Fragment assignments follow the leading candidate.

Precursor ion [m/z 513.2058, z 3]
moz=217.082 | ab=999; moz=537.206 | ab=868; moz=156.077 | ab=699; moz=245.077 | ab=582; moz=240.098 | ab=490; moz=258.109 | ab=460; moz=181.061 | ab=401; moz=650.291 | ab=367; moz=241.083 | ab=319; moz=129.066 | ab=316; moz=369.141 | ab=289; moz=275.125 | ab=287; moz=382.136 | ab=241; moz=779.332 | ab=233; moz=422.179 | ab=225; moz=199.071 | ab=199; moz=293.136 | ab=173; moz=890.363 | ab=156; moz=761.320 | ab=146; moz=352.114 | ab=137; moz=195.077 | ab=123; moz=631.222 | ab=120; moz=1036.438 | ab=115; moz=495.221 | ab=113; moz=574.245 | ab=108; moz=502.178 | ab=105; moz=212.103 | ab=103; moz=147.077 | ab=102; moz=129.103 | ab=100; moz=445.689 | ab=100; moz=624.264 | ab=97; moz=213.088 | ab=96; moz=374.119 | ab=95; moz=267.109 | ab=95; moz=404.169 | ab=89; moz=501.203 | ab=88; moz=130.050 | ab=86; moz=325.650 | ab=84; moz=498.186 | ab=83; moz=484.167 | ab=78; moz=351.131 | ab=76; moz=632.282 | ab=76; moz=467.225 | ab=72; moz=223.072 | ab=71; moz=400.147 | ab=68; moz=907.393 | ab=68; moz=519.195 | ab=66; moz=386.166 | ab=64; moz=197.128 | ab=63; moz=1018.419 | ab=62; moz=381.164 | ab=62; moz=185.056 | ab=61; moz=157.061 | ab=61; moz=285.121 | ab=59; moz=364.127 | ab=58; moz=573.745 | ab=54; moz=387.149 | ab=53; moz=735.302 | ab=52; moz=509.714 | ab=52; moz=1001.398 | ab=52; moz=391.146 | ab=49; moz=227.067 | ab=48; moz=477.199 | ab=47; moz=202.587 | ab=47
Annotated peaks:
- y1, 156.077
- y2, 293.136
- y3, 422.179
- y4, 537.206
- y5, 650.291
- y5^2, 325.650
- y6, 779.332
- y7, 907.393
- y8, 1036.438
- b2, 245.077
- b3, 374.119
- b4, 502.178
- b5, 631.222
- b8, 1001.398
- y2-18, 275.125
- y3-18, 404.169
- y3-18^2, 202.587
- y4-18, 519.195
- y5-18, 632.282
- y6-18, 761.320
- y6-18^2, 381.164
- y7-17, 890.363
- y7-17^2, 445.689
- y8-18, 1018.419
- y8-18^2, 509.714
- y9-18^2, 573.745
- b2-18, 227.067
- b4-18, 484.167
- a2, 217.082
- int EQ-18, 240.098
- int EQ, 258.109
- int EH, 267.109
- int DEH-18, 364.127
- int EEQ-18, 369.141
- int DEH, 382.136
- int QEQ, 386.166
- int EEQ, 387.149
- int IDEH, 495.221
Candidate: DEEQEQEIDEHH [very high]
Modifications: none; Elemental formula: C61H88N18O29; Matched intensity: 72%; Backbone bonds with an ion: 10 of 11; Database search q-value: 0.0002; Protein: Tubulin beta chain (LOC113494443, A0A7E5VK44); Protein positions: 437-448; Order not fixed by the main ion series: D1-E2

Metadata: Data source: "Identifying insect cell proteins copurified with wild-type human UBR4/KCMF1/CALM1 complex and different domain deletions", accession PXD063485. Organism: Trichoplusia ni. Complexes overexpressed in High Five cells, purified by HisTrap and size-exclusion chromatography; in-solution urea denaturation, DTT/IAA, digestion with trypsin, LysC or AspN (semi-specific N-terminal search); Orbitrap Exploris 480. Sample details: strain: High Five cells; material: purified recombinant human UBR4/KCMF1/CALM1 complex with copurified insect proteins; extract: HisTrap affinity and size-exclusion purification. Protease for the digest: Asp-N. The peptide ions were fragmented by HCD; the mass spectrometer was Orbitrap Exploris 480.